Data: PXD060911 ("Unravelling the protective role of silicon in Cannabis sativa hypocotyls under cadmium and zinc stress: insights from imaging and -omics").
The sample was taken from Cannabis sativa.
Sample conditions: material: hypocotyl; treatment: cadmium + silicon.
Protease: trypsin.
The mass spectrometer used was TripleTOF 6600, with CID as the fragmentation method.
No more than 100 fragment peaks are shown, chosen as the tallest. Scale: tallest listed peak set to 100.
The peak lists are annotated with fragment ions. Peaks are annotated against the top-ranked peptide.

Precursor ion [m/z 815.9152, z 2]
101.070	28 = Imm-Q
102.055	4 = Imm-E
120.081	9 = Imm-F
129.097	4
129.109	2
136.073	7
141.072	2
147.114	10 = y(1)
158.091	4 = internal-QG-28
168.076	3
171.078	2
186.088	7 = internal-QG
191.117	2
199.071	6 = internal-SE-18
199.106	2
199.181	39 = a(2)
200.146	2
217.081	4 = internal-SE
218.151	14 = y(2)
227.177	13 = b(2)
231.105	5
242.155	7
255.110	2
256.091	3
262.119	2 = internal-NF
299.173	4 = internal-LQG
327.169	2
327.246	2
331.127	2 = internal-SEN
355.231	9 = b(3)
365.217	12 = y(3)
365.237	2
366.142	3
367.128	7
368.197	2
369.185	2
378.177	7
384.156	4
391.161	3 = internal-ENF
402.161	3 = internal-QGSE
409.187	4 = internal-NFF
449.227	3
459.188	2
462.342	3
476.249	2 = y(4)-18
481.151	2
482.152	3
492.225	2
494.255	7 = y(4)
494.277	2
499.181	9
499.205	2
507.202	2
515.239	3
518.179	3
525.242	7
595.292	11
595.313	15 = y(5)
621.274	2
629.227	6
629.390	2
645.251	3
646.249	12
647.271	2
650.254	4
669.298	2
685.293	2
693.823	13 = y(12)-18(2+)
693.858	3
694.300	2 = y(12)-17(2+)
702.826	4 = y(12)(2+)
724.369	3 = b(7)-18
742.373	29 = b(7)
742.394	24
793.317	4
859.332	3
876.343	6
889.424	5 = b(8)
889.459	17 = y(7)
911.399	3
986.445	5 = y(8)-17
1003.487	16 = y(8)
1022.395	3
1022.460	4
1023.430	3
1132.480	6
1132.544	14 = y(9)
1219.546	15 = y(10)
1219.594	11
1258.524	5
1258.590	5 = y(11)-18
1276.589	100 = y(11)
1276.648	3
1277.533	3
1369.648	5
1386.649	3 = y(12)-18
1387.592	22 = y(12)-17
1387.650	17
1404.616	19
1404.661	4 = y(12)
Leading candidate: LLQGSENFFTEFAK
ID confidence: very strong, 99%
Chemical formula: C76H111N17O23; Matched intensity: 61%; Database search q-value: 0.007; Measured neutral mass: 1629.816 Da; Order not shown by the fragments: none